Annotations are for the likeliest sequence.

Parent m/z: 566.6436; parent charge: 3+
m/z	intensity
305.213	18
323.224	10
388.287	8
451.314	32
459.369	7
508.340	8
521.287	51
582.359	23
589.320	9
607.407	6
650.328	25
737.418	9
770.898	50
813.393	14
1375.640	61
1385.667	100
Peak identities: 305.213 is whole tag | 451.314 is y1 | 521.287 is b2 | 582.359 is y2 | 589.320 is y6(2+) | 650.328 is b3 | 813.393 is b4
Suggested sequence: (tmtpro)-TDEYFRMK(tmtpro) (99%)
PTMs: a TMTpro tag on the N-terminus and a TMTpro tag on K8
Theoretical neutral mass: 1696.9104 Da
Bonds covered: 5 of 7
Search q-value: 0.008
Measured neutral mass: 1696.909 Da
Stretches of unproven order: T1-D2, F5-R6

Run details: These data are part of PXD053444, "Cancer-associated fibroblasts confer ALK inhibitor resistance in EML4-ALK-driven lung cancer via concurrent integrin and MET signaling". Source species: Homo sapiens. Experimental condition: run type: fraction series; extract: whole proteome (no phospho-enrichment); tmt channels: vehicle (DMSO) or ALK inhibitor (AL1), monoculture or coculture with fibroblasts, 4 replicates each; fraction: 18. The protease here was trypsin. Tandem mass spectra were obtained on Q Exactive.